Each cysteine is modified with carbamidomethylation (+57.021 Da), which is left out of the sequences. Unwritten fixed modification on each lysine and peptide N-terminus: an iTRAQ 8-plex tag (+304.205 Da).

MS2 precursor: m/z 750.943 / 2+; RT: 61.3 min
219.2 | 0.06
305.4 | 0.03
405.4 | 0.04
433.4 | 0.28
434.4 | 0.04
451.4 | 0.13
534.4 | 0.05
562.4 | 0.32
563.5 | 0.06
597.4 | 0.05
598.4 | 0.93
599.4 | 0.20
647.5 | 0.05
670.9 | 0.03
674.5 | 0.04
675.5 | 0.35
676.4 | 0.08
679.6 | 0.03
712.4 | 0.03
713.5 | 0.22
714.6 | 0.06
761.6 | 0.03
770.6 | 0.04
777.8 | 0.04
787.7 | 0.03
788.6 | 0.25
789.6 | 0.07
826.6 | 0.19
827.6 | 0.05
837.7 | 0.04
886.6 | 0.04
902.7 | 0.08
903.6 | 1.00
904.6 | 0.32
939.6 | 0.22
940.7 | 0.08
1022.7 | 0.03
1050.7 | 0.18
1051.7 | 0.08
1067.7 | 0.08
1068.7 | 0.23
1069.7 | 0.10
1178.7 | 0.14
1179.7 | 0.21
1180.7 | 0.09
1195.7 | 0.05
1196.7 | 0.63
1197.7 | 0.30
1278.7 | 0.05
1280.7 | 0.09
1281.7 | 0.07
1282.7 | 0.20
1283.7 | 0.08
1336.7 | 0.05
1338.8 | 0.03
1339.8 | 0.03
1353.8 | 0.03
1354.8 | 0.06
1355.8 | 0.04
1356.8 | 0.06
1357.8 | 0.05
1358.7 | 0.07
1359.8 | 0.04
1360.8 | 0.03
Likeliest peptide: QELLDFK
Reliability: toss-up
Other possibilities: QELIDFK - long shot
The I/L forms fit the peaks equally well.
Measured neutral mass: 1499.871 Da
Labelled peaks (first sequence): 903.6 (b5), 598.4 (y2), 675.5 (b3), 904.6 (b5 13C), 562.4 (b2), 433.4 (b1), 788.6 (b4), 1068.7 (y6), 713.5 (y3), 939.6 (y5), 599.4 (y2 13C), 826.6 (y4), 1050.7 (b6), 451.4 (y1), 1069.7 (y6 13C), 940.7 (y5 13C), 676.4 (b3 13C), 789.6 (b4 13C), 714.6 (y3 13C), 563.5 (b2 13C), 647.5 (a3), 534.4 (a2), 827.6 (y4 13C), 886.6 (b5-NH3), 770.6 (b4-H2O), 405.4 (a1), 1022.7 (a6)

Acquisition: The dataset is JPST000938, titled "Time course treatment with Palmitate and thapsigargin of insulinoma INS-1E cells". Sample species: Rattus rattus. Recorded for this sample: material: INS-1E insulinoma cells; strain: INS-1E. Digest: trypsin. Fragmentation: CID; instrument: LTQ Orbitrap Velos. Low-resolution MS/MS; allow 0.5 m/z on fragment masses.